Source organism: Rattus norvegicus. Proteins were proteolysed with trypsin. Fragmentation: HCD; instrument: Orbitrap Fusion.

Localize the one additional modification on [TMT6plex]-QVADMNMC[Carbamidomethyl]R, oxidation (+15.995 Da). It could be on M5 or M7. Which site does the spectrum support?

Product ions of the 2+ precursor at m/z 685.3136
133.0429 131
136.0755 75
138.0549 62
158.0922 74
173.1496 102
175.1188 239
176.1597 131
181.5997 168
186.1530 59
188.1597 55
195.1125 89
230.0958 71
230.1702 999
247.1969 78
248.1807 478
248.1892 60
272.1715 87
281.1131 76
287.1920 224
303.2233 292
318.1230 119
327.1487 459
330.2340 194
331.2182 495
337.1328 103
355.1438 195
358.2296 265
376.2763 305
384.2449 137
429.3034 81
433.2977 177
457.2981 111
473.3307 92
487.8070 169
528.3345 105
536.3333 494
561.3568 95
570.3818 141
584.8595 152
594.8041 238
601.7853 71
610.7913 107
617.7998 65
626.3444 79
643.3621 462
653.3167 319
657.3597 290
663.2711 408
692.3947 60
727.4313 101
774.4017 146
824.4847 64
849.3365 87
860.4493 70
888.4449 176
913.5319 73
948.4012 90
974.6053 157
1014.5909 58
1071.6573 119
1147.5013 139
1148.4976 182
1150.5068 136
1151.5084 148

The residue carrying it is M7: [TMT6plex]-QVADMNM[Oxidation]C[Carbamidomethyl]R. ion(s): b5 at 774.4017 and b6 at 888.4449 | fits: M7 | does not fit: M5.

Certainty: confident
Matched peaks: 230.1702 -> tag ion; 643.3621 -> b4; 663.2711 -> y5-CH4SO; 653.3167 -> precursor-CH4SO++; 358.2296 -> b1; 175.1188 -> y1; 330.2340 -> a1; 888.4449 -> b6; 774.4017 -> b5; 133.0429 -> imm. C(cam); 318.1230 -> y2-NH3; 457.2981 -> b2; 528.3345 -> b3; 948.4012 -> y8-CH4SO; 849.3365 -> y7-CH4SO; 429.3034 -> a2; 158.0922 -> y1-NH3; 860.4493 -> a6